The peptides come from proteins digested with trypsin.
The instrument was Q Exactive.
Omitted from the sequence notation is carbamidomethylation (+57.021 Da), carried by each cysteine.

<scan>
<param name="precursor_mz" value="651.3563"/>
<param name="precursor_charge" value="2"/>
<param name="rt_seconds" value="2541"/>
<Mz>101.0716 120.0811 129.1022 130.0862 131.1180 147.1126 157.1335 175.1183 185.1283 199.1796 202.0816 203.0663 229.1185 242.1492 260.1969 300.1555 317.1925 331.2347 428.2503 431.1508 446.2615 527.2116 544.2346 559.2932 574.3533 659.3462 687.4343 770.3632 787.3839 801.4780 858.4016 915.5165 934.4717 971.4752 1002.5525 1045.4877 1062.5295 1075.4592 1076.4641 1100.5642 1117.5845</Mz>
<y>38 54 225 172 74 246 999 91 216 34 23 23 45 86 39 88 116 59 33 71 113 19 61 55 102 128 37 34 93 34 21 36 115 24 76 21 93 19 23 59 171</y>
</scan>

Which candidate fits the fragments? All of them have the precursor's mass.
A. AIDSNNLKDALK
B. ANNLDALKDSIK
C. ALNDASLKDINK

A, which is AIDSNNLKDALK. Count the b and y ions that match: 14 for A, 2 for B and 4 for C.

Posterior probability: 0.99
Identified fragments: 147.1126 -> y1 | 260.1969 -> y2 | 331.2347 -> y3 | 446.2615 -> y4 | 574.3533 -> y5 | 687.4343 -> y6 | 801.4780 -> y7 | 915.5165 -> y8 | 1002.5525 -> y9 | 1117.5845 -> y10 | 559.2932 -> y10(2+) | 185.1283 -> b2 | 300.1555 -> b3 | 971.4752 -> b9 | 129.1022 -> y1-H2O | 130.0862 -> y1-NH3 | 428.2503 -> y4-H2O | 1100.5642 -> y10-NH3 | 157.1335 -> a2 | 202.0816 -> int(SN) | 203.0663 -> int(DS) | 229.1185 -> int(ID) | 431.1508 -> int(DSNN)
Apparently also in the isolation window: LQQFQGAVDAAR (2+, m/z 652.34): 175.1183 -> y1 | 242.1492 -> b2 | 317.1925 -> y3 | 659.3462 -> y7 | 934.4717 -> y9 | 1062.5295 -> y10